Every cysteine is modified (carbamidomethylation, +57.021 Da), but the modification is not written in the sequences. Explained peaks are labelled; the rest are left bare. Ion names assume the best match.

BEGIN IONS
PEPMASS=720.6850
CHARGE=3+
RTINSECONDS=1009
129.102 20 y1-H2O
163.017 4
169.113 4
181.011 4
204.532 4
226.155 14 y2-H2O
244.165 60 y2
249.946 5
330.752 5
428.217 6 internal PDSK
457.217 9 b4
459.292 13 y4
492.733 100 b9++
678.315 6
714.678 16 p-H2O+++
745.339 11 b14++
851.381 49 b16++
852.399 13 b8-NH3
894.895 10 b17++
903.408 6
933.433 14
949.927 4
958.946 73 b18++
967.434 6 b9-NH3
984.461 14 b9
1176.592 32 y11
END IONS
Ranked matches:
#1 GRQDAGRQDPGSYTPDSKPK: 90%
Mods: none
Formula: C89H142N30O33
Calculated mass: 2159.0356 Da
Precursor error: -1.1 ppm
Intensity explained: 89%
Bond coverage: 6 of 19
From protein: Membrane protein MLC1 (Mlc1, Q8VHK5)
Protein's organism: Mus musculus
Neutral mass: 2159.033 Da
Residues the ladder does not order: G1-D4, A5-D9, P10-T14, P15-D16, P19-K20

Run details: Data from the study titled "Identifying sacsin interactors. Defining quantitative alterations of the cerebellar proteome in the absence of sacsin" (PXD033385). Organisms in this study: Homo sapiens and Mus musculus. The sample: strain: C57BL/6; material: cerebellum; genotype: Sacs knockout; extract: whole tissue lysate (8 M urea); method: Orbitrap Exploris 480. Cleavage enzyme: trypsin. The fragments were produced by HCD.